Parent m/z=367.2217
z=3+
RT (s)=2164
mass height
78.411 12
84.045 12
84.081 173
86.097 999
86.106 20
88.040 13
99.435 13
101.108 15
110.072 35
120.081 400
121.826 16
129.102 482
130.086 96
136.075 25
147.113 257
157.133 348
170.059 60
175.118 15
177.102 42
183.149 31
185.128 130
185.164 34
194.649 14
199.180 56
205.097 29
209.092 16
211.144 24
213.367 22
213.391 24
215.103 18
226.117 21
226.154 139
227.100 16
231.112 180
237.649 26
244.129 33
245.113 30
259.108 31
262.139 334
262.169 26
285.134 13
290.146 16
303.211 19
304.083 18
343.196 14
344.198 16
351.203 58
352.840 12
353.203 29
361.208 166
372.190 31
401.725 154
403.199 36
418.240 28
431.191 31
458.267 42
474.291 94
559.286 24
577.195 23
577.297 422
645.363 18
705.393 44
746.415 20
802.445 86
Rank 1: ALLPKPEGFK (prob. 99%)
Calculated mass: 1098.6437 Da | Precursor mass error: -0.4 ppm | Share of listed intensity explained: 72% | Cleavages seen: 6 of 9 | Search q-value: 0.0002 | Neutral mass: 1098.643 Da
Labelled peaks: imm L/I = 86.097, y1-H2O = 129.102, y5 = 577.297, imm F = 120.081, a2 = 157.133, y1 = 147.113, imm K-NH3 = 84.081, y7++ = 401.725, int(PK) = 226.154, b2 = 185.128, y1-NH3 = 130.086, y7 = 802.445, y3 = 351.203, y6 = 705.393, int(GF-CO) = 177.102, y8++ = 458.267, int(LP-CO) = 183.149, int(PEGF) = 431.191, y6++ = 353.203, int(GF) = 205.097, int(LP) = 211.144, y5-H2O = 559.286, y6-H2O++ = 344.198, imm K = 101.108, imm E-H2O = 84.045

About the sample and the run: Species: Maribacter sp. MAR_2009_72. The protein sample was treated with trypsin for digestion. Note that the data were acquired on Q Exactive HF with HCD fragmentation.